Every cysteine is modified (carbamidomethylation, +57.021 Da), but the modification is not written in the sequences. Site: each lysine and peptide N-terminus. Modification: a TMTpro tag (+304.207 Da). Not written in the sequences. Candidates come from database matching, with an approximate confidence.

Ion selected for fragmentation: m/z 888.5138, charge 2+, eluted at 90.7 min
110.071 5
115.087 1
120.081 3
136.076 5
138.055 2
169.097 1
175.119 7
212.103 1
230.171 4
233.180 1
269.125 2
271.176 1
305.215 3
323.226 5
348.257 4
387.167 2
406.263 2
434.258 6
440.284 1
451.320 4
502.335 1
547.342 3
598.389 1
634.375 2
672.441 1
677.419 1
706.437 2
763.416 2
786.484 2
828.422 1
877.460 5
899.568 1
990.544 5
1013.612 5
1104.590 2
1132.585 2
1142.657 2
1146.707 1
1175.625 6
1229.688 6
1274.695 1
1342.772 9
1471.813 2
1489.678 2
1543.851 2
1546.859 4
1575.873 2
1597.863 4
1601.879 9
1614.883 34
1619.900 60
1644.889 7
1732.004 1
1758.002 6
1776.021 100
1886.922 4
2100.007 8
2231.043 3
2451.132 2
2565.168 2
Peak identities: 175.119 (y1); 502.335 (y4); 672.441 (y6); 786.484 (y7); 899.568 (y8); 1013.612 (y9); 1142.657 (y10); 1229.688 (y11); 1342.772 (y12); 434.258 (b1); 547.342 (b2); 634.375 (b3); 763.416 (b4); 877.460 (b5); 990.544 (b6); 1104.590 (b7); 1175.625 (b8); 1274.695 (b9); 271.176 (y2-NH3); 406.263 (a1); 1776.021 (precursor); 305.215 (cleaved tag)
First choice: ELSENINAVTLLR
Match confidence: 99%
Mods: only the fixed ones; Elemental formula: C71[13C]7H135N19[15N]2O25; Calculated mass: 1775.0114 Da; Matched intensity: 47%; Protein: Golgin subfamily A member 4 (Golga4, Q5U4E6); Location: 1388-1400; Order not fixed by the main ion series: T10-L12

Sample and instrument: Sample: Rattus norvegicus. Sample conditions: material: hippocampus; time: young adult (8 weeks old at start); tmt mix: ethanol gavage and water gavage rats; fraction: 2. Protein cleavage by trypsin. MS/MS acquired on Q Exactive HF.